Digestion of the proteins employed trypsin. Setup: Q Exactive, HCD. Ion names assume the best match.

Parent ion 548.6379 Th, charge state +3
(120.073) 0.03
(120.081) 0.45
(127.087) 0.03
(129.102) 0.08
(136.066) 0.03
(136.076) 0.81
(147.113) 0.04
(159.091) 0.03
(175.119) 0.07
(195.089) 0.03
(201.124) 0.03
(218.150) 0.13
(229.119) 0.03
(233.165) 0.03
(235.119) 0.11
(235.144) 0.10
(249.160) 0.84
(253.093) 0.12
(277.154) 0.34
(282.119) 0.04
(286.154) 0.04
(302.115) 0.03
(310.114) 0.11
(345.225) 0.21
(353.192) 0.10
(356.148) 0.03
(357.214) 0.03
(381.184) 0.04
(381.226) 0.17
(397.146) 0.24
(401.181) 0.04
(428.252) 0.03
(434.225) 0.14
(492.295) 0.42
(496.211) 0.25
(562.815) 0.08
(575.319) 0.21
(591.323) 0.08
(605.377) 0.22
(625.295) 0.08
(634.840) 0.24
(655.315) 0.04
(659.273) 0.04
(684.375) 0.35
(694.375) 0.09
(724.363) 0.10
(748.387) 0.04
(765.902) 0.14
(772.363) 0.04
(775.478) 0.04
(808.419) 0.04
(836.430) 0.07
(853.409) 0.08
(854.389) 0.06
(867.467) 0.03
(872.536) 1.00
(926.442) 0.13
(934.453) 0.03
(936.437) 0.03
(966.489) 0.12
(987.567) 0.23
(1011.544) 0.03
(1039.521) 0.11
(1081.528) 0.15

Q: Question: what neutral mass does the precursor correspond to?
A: Computed: 1642.892 Da. Method: (m/z − 1.00728) × 3.

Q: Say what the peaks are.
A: 175.119 [y1 +R], 345.225 [y3 +GI], 492.295 [y4 +F], 605.377 [y5 +I], 775.478 [y7 +GL], 872.536 [y8 +P], 987.567 [y9 +D], 562.815 [y10^2 +H], 591.323 [y11^2 +G], 634.840 [y12^2 +S], 684.375 [y13^2 +V], 765.902 [y14^2 +Y], 277.154 [b2 +LY], 772.363 [b7], 926.442 [b9 +PG], 1039.521 [b10 +L], 249.160 [a2], 195.089 [internal-GH], 253.093 [internal-HD], 282.119 [internal-SGH], 310.114 [internal-GHD], 397.146 [internal-SGHD], 120.081 [F immonium], 136.076 [Y immonium]

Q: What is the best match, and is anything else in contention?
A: LYVSGHDPGLIFGIR, probability 99%
Probable second peptide in the scan: KEVAFFNNFLTDAK (3+), giving 147.113 [y1], 218.150 [y2], 357.214 [b3], 428.252 [b4], 434.225 [y4], 575.319 [b5], 694.375 [y6], 808.419 [y7], 836.430 [b7]